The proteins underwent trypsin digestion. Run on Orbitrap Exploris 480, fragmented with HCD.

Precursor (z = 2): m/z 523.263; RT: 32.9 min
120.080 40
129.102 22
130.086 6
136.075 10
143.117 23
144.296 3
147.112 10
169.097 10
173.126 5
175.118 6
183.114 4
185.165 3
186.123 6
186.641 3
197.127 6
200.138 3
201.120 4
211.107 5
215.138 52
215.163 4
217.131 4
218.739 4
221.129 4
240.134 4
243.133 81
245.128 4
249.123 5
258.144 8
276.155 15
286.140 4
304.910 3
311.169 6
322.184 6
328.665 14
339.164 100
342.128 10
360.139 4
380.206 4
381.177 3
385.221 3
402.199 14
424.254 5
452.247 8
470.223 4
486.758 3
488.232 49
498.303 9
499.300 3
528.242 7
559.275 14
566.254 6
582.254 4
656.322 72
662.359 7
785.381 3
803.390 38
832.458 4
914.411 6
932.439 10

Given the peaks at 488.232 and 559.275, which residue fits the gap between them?
Spacing 71.043 -> alanine (A), residue mass 71.037.

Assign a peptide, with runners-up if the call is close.
IEFPAPDEK
Probability: 99%

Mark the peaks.
imm F at 120.080, y(1)-18 at 129.102, y(1)-17 at 130.086, y(1) at 147.112, PA internal at 169.097, a(2) at 215.138, FP-28 internal at 217.131, b(2) at 243.133, FP internal at 245.128, y(2)-18 at 258.144, y(2) at 276.155, y(6)^2+ at 328.665, PDE internal at 342.128, PAPD internal at 381.177, y(7)^2+ at 402.199, y(4)-18 at 470.223, y(4) at 488.232, y(5) at 559.275, y(6) at 656.322, y(7)-18 at 785.381, y(7) at 803.390, y(8) at 932.439

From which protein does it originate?
26S proteasome regulatory subunit 8 (rpt-6, Q9XTT9), residues 325 to 333 (other genes whose proteins hold it: 1).

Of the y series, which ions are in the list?
y1, y2, y4, y5, y6, y7 and y8.

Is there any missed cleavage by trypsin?
No.

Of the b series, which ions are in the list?
b2.